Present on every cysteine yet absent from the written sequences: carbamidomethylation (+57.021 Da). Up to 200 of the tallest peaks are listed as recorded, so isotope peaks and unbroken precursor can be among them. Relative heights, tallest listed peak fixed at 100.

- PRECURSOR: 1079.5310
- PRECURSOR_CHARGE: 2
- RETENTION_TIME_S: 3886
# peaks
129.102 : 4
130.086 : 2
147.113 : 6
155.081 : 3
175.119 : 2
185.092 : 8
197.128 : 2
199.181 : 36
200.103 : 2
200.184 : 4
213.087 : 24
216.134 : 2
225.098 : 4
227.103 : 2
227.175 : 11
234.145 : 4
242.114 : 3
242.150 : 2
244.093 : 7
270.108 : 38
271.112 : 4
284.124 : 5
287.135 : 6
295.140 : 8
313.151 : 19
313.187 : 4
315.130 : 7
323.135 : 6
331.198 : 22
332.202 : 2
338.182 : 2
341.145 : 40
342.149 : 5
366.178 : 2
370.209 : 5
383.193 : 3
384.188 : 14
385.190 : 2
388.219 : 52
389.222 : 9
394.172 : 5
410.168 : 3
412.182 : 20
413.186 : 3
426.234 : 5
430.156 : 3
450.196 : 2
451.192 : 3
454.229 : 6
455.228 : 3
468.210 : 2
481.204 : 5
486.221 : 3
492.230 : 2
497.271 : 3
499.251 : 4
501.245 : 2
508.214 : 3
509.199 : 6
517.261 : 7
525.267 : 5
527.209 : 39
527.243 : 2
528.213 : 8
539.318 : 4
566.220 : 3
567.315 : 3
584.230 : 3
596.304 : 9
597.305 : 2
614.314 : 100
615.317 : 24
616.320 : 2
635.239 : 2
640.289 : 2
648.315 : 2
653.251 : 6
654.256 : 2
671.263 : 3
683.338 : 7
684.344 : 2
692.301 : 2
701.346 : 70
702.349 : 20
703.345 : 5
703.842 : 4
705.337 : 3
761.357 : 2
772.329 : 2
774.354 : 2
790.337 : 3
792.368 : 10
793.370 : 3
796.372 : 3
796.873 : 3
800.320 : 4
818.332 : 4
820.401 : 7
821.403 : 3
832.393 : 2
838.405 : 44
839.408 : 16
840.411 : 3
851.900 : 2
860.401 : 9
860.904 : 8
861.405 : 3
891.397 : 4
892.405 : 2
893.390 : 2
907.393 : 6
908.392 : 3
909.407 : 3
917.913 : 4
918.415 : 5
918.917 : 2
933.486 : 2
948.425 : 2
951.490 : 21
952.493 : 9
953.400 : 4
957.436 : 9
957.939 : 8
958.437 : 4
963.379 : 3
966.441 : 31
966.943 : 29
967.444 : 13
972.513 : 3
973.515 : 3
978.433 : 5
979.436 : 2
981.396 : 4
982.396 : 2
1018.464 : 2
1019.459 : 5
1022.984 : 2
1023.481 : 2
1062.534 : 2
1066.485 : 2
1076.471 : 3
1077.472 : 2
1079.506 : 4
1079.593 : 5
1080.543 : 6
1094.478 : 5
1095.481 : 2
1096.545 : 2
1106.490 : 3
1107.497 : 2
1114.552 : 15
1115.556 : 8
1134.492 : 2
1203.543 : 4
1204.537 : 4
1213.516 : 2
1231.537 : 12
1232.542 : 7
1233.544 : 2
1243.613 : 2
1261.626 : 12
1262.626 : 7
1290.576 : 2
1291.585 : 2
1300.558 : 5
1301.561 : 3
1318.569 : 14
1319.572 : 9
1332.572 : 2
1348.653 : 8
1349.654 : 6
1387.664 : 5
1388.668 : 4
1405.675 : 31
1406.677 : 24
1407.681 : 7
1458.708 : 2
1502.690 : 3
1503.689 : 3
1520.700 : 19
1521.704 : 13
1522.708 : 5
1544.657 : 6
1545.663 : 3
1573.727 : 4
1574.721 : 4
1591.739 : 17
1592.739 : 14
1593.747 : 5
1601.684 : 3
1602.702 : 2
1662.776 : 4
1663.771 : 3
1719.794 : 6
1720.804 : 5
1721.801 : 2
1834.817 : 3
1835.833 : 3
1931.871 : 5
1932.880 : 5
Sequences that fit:
1) LLPDGAADGSFYLHSPEGPSK: 0.99
PTMs: none | Theoretical neutral mass: 2157.0378 Da | Explained intensity: 76% | Cleavages seen: 20 of 20 | Organism: Homo sapiens | Order not fixed by the main ion series: none
Explained peaks: y6 614.31, y7 701.35, y4 388.22, y8 838.41, internal PDGA 341.15, internal PDGAAD 527.21, internal PDG 270.11, a2 199.18, y13 1405.68, y19²⁺ 966.44, y19²⁺+i 966.94, y6+i 615.32, internal PD 213.09, y13+i 1406.68, y3 331.20, y9 951.49, internal PDGAA 412.18, y7+i 702.35, y14 1520.70, y15 1591.74, y8+i 839.41, y10 1114.55, y15+i 1592.74, y19²⁺+2i 967.44, y14+i 1521.70, y11 1261.63, b2 227.18, y6-H2O 596.30, y19-H2O²⁺ 957.44, y9+i 952.49, y17²⁺ 860.40, y4+i 389.22, y17²⁺+i 860.90, y19-H2O²⁺+i 957.94, y12 1348.65, internal PDGAAD+i 528.21, y10+i 1115.56, internal SP 185.09, y8-H2O 820.40, y11+i 1262.63, internal DGAA 315.13, internal DGA 244.09, y13+2i 1407.68, y7-H2O 683.34, y5 517.26, y17 1719.79, y12+i 1349.65, y1 147.11, y19+i 1932.88, y14+2i 1522.71, y13-H2O 1387.66, y15+2i 1593.75, y17+i 1720.80, y19 1931.87, internal PDGA+i 342.15, y4-H2O 370.21, internal PEG 284.12, y18²⁺+i 918.42, a6 539.32, y19-H2O²⁺+2i 958.44, y1-H2O 129.10, y2 234.15, internal PDG+i 271.11, y3-H2O 313.19, y18²⁺ 917.91, y5-H2O 499.25, y15-NH3 1574.72, y16 1662.78, internal HS 225.10, a2+i 200.18, y13-H2O+i 1388.67, y15-H2O 1573.73, y15²⁺+i 796.87, y14-H2O+i 1503.69, y18 1834.82, internal HSPE 451.19, internal GP 155.08, y14-H2O 1502.69, y17²⁺+2i 861.41, y8+2i 840.41, b6 567.32, y16+i 1663.77, y15²⁺ 796.37, y18-NH3²⁺ 909.41, y8-H2O+i 821.40, internal GPS 242.11, y18+i 1835.83, internal PDGAA+i 413.19, internal LPDG 383.19, y3+i 332.20, internal PEGPS 468.21, internal GAA 200.10, y7-H2O+i 684.34, y10-H2O 1096.55, y20²⁺+i 1023.48, y6+2i 616.32, y9-H2O 933.49, internal YLHS 501.25, y11-H2O 1243.61, y2-H2O 216.13, internal LHS 338.18, y17+2i 1721.80, y1-NH3 130.09, y20²⁺ 1022.98, y6-H2O+i 597.31, internal PE 227.10, y18²⁺+2i 918.92

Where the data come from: Source species: Homo sapiens. The sample: clinical group: histologically normal; time: fetal; material: brain; extract: basic reversed-phase peptide fractionation; method: basic reversed-phase fractionation, LTQ Orbitrap Elite; fraction: 22. Proteolysis was carried out with trypsin. Ions fragmented via HCD.